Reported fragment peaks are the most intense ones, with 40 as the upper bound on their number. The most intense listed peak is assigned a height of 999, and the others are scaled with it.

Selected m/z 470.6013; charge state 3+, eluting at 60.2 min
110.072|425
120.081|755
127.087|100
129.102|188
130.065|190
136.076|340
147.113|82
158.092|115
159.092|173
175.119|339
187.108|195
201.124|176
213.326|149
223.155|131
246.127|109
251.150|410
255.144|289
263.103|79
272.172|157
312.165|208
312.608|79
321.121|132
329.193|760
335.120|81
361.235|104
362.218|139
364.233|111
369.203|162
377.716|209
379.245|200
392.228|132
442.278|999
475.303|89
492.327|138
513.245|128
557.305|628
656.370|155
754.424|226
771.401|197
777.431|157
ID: KLHLFDVDLGPR
How sure: near certain, 99%
Mods: none
Chemical formula: C65H104N18O17
Mass error: -0.4 ppm
Share of listed intensity explained: 76%
Bond coverage: 9 of 11
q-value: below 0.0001
Order not fixed by the main ion series: K1-H3
Fragment annotation: 175.119: y1, 272.172: y2, 329.193: y3, 442.278: y4, 557.305: y5, 656.370: y6, 771.401: y7, 379.245: b3, 492.327: b4, 754.424: b6, 377.716: b6 2+, 158.092: y1-NH3, 255.144: y2-NH3, 312.165: y3-NH3, 361.235: b3-H2O, 362.218: b3-NH3, 475.303: b4-NH3, 369.203: b6-NH3 2+, 223.155: LH-CO internal, 251.150: LH internal, 263.103: FD internal, 364.233: LHL internal, 513.245: HLFD internal, 110.072: immonium H, 120.081: immonium F

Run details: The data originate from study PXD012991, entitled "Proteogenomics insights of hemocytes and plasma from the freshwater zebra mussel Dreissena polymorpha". Species: Dreissena polymorpha. Protein digestion was performed with trypsin. The measurements were made on Q Exactive.